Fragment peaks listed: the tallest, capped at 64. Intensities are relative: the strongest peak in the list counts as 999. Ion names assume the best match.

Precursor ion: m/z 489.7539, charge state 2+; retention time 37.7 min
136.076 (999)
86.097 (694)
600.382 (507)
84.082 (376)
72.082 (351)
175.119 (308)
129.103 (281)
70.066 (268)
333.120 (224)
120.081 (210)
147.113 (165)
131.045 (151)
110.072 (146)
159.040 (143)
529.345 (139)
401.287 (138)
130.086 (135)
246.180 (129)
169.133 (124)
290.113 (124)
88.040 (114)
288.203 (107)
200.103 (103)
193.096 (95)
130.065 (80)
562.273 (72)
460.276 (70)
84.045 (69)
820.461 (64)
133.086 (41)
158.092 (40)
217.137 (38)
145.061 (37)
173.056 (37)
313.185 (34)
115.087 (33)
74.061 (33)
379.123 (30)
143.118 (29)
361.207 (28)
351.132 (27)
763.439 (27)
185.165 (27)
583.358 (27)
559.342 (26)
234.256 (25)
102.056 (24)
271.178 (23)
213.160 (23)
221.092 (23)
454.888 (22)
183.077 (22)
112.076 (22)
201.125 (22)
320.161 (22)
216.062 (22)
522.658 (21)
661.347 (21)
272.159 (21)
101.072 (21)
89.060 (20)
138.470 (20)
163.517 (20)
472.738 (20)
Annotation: immonium Y 136.076, immonium L/I 86.097, y5 600.382, y1 175.119, a1 131.045, b1 159.040, y4 529.345, y3 401.287, immonium D 88.040, y2 288.203, int(AQ) 200.103, int(GY-28) 193.096, immonium Q-17 84.045, y7 820.461, y1-17 158.092, int(AQI) 313.185, b3 379.123, a3 351.132, y6 763.439, y5-17 583.358, y2-17 271.178, int(GY) 221.092, b2 216.062, immonium Q 101.072
Candidate: (carb)-DGYAQILR, 99%
Precursor error: +0.2 ppm
Intensity explained: 53%
Bond coverage: 7 of 7
From protein: Aconitate hydratase, mitochondrial (ACO2, Q99798)
Taxon: Homo sapiens

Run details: organism=Homo sapiens. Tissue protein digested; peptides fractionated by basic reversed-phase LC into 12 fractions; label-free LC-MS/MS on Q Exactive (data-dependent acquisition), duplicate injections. Experimental condition: material: lung tissue; clinical group: adjacent non-tumor lung; method: label-free LC-MS/MS, Q Exactive, basic reversed-phase fractionation; fraction: bRPLC fraction 08. Cleavage enzyme: trypsin. Peptide fragmentation: HCD.